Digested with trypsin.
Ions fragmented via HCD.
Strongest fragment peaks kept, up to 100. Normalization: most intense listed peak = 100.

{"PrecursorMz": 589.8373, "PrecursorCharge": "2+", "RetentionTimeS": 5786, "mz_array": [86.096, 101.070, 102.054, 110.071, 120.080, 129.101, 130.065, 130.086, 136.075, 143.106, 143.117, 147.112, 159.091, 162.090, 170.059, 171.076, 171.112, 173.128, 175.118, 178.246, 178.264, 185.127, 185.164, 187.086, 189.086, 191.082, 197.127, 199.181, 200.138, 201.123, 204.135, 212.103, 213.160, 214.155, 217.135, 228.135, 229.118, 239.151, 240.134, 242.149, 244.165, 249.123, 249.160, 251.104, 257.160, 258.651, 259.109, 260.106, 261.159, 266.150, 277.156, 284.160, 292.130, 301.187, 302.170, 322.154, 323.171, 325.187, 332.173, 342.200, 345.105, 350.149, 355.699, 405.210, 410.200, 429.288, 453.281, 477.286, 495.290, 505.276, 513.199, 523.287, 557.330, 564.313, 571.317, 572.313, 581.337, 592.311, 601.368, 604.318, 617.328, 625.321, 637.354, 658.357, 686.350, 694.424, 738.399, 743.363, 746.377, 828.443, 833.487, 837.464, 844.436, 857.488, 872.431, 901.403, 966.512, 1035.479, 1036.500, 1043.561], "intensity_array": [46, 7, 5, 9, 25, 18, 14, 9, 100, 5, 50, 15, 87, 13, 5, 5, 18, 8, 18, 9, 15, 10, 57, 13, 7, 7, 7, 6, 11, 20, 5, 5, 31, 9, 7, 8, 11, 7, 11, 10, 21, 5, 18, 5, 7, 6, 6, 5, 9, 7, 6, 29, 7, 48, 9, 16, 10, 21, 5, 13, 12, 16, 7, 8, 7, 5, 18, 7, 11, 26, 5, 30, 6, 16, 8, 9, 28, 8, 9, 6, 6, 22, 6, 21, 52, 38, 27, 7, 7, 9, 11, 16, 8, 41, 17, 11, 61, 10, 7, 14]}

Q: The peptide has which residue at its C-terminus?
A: Lysine, symbol K.

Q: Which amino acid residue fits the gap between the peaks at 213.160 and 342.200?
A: The step is 129.040; glutamate (E) has residue mass 129.043 and matches it.

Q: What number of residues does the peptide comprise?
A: Number of residues: 10.

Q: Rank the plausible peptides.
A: LVEVLSDYLK (0.99)

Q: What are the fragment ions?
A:
136.075 → imm. Y
966.512 → y(8)
185.164 → a(2)
86.096 → imm. L/I
213.160 → b(2)
738.399 → y(6)
625.321 → y(5)
129.101 → y(1)-H2O
837.464 → y(7)
147.112 → y(1)
342.200 → b(3)
130.086 → y(1)-NH3
102.054 → imm. E